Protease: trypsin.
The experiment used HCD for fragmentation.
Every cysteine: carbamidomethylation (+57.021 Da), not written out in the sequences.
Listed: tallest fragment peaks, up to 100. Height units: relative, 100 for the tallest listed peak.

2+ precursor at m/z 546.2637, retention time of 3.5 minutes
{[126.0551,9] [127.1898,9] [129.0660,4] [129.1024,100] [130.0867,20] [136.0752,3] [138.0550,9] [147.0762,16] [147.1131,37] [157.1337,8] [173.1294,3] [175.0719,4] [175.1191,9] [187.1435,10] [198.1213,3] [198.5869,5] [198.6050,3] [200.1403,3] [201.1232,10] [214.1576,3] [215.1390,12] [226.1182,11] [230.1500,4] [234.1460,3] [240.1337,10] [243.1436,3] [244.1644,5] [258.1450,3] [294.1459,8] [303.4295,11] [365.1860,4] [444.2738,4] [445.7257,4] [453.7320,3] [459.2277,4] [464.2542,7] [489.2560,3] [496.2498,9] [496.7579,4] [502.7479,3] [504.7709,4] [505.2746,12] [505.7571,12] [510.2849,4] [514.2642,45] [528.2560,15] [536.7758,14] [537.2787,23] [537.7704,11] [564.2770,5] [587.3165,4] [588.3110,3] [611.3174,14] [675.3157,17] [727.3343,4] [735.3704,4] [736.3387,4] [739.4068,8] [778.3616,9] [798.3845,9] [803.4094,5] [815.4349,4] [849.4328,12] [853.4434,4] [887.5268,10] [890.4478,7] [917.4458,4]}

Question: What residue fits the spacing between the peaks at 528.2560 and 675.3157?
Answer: Delta = 147.0597; match: phenylalanine (F) (residue mass 147.0684).

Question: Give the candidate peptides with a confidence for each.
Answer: SSNKFYAM(ox)K 99%

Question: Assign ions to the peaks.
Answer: y1-H2O 129.1024, precursor-CH4SO 2+ 514.2642, y1 147.1131, y1-NH3 130.0867, y5 675.3157, a2 147.0762, y4 528.2560, y5-CH4SO 611.3174, b7 798.3845, y2 294.1459, b5 564.2770, y6 803.4094, y3 365.1860, y2-CH4SO 230.1500, y7 917.4458, b2 175.0719, b6 727.3343, y7 2+ 459.2277, y8 2+ 502.7479, imm(Y) 136.0752

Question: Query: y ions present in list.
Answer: y1, y2, y3, y4, y5, y6, y7 and y8.

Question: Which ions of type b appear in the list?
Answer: b2, b5, b6 and b7.